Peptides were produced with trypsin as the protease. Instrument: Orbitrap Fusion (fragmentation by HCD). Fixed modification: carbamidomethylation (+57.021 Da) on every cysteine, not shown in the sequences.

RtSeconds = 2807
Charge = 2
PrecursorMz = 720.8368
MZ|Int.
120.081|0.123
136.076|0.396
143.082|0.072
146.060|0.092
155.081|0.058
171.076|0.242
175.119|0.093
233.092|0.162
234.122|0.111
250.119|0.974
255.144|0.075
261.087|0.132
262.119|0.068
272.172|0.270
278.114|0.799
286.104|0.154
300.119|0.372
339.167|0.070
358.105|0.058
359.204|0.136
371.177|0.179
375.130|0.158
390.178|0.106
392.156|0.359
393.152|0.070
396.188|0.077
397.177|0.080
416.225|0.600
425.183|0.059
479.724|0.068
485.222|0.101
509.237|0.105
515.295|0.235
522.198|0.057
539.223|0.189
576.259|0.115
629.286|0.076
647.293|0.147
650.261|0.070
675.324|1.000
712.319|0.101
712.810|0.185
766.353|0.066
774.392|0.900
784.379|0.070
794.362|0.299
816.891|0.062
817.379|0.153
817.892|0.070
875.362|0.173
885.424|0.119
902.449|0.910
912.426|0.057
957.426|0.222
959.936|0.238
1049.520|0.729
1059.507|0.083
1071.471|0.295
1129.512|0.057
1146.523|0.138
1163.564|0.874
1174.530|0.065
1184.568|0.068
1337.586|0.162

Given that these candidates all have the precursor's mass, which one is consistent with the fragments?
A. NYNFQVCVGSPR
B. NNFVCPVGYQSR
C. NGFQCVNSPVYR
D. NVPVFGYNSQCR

Result: A, NYNFQVCVGSPR.

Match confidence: near certain
Peak identities: imm(F) (120.08); imm(Y) (136.08); y1 (175.12); int. NF-28 (234.12); a2 (250.12); y2-17 (255.14); b2-17 (261.09); int. NF (262.12); y2 (272.17); b2 (278.11); y3 (359.20); b3-17 (375.13); int. NFQ (390.18); b3 (392.16); y4 (416.23); int. YNF (425.18); y5 (515.30); b4-17 (522.20); b4 (539.22); b5-17 (650.26); y6 (675.32); p-17^2+ (712.32); b6 (766.35); y7 (774.39); y8-17 (885.42); y8 (902.45); y9 (1049.52); y10 (1163.56)